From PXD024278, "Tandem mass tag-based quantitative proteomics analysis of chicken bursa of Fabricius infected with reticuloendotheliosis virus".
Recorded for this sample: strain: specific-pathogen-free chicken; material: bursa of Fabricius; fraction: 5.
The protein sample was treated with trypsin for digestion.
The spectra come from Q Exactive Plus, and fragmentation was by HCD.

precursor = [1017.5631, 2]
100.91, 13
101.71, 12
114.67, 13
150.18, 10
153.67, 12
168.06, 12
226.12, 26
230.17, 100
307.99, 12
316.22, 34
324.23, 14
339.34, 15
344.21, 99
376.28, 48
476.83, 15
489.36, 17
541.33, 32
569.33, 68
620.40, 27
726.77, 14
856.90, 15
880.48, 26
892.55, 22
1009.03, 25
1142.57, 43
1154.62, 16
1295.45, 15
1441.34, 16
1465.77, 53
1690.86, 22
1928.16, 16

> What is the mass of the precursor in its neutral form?
2033.112 Da, from (m/z − 1.00728) × 2.

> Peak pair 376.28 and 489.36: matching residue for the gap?
Subtraction gives 113.08, which matches the residue mass of leucine or isoleucine (L/I) (113.08).

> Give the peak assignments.
internal PQ: 226.12
cleaved tag: 230.17
a1: 316.22
internal PLI: 324.23
b1: 344.21
y1: 376.28
y2: 489.36
a3: 541.33
b3: 569.33
y3: 620.40
y5: 880.48
b6: 892.55
prec-NH3 2+: 1009.03
y7: 1142.57

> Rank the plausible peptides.
[TMT6plex]-NPQPLIFDMEMLK[TMT6plex]
Match probability: 99%

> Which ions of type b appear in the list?
b1, b3 and b6.